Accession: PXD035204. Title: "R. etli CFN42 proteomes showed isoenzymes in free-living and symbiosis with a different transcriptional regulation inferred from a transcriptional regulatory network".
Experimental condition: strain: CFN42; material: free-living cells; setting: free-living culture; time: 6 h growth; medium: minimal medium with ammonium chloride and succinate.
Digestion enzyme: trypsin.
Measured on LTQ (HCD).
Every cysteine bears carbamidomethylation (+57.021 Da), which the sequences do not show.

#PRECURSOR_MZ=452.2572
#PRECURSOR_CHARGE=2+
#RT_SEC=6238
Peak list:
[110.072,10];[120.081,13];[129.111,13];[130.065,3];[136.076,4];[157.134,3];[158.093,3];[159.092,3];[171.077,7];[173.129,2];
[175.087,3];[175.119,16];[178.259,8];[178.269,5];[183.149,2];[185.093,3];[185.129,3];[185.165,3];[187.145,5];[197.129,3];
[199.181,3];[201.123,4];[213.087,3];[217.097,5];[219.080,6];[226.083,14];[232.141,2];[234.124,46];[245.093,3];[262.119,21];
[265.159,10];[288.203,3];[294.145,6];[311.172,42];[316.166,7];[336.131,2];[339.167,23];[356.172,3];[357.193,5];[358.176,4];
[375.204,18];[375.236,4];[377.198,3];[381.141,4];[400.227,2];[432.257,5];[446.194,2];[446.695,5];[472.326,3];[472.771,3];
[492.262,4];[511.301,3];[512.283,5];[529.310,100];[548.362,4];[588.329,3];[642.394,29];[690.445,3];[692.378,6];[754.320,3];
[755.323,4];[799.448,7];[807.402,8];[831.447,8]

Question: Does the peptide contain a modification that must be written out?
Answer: No, there is none to report.

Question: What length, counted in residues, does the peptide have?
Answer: The peptide is 8 residues long.

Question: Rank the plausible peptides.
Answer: NFLPSIGR [0.99]

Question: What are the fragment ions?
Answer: {"120.08": "imm F", "158.09": "y1-NH3", "173.13": "internal SI-CO", "175.12": "y1", "185.09": "internal PS", "201.12": "internal SI", "232.14": "y2", "234.12": "a2", "245.09": "b2-NH3", "262.12": "b2", "265.16": "y5 2+", "357.19": "b3-H2O", "358.18": "b3-NH3", "375.20": "b3", "432.26": "y4", "511.30": "y5-H2O", "512.28": "y5-NH3", "529.31": "y5", "642.39": "y6"}

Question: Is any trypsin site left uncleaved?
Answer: None were missed.

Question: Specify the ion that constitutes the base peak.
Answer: m/z: 529.310 | Ion: y5 | Description: the last 5 residues (PSIGR), charge 1+